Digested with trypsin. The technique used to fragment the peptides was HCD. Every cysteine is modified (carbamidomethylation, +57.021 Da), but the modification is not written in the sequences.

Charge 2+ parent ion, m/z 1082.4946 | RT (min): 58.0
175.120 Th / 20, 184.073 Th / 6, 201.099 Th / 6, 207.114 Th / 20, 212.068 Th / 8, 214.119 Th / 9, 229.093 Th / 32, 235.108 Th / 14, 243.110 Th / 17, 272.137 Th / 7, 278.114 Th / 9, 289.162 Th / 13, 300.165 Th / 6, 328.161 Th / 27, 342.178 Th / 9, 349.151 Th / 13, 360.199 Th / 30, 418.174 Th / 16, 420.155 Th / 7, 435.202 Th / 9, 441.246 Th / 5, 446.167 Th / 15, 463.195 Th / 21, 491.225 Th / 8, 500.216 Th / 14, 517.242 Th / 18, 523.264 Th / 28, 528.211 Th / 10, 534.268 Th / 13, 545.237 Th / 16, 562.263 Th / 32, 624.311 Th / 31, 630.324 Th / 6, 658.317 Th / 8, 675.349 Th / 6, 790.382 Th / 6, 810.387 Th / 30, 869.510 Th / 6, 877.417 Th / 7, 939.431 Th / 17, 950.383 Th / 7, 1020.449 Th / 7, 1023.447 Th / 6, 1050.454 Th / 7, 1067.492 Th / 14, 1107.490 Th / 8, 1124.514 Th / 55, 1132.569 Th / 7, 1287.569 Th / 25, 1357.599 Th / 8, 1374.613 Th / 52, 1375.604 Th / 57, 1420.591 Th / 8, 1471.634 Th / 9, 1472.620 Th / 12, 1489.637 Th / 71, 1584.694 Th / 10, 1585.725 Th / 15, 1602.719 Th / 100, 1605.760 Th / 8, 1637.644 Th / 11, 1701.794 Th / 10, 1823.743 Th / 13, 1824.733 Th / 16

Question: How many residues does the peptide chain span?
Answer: The peptide has 18 residues.

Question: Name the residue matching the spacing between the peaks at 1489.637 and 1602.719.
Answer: Taking the difference yields 113.082, in agreement with leucine or isoleucine (L/I), residue mass 113.084.

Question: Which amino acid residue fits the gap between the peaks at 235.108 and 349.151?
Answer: Gap of 114.043 observed, consistent with residue mass 114.043 for asparagine (N).

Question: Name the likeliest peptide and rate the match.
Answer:
#1 AYNNVLDSYGQEWTYANR (99%)

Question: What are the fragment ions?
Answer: 175.120: y1; 201.099: internal NN-CO; 207.114: a2; 214.119: internal NV; 229.093: internal NN; 235.108: b2; 272.137: y2-NH3; 278.114: internal YN; 289.162: y2; 328.161: internal NNV; 349.151: b3; 360.199: y3; 435.202: a4; 441.246: internal NNVL; 446.167: b4-NH3; 463.195: b4; 491.225: internal YNNV; 523.264: y4; 534.268: a5; 545.237: b5-NH3; 562.263: b5; 624.311: y5; 658.317: b6-NH3; 675.349: b6; 790.382: b7; 810.387: y6; 877.417: b8; 939.431: y7; 1023.447: b9-NH3; 1050.454: y8-NH3; 1067.492: y8; 1107.490: y9-NH3; 1124.514: y9; 1287.569: y10; 1357.599: y11-NH3; 1374.613: y11; 1375.604: y11+i; 1471.634: y12-H2O; 1472.620: y12-NH3; 1489.637: y12; 1584.694: y13-H2O; 1602.719: y13; 1701.794: y14

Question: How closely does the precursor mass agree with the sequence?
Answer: Against the calculated m/z of 1082.4901, the error is +4.1 ppm.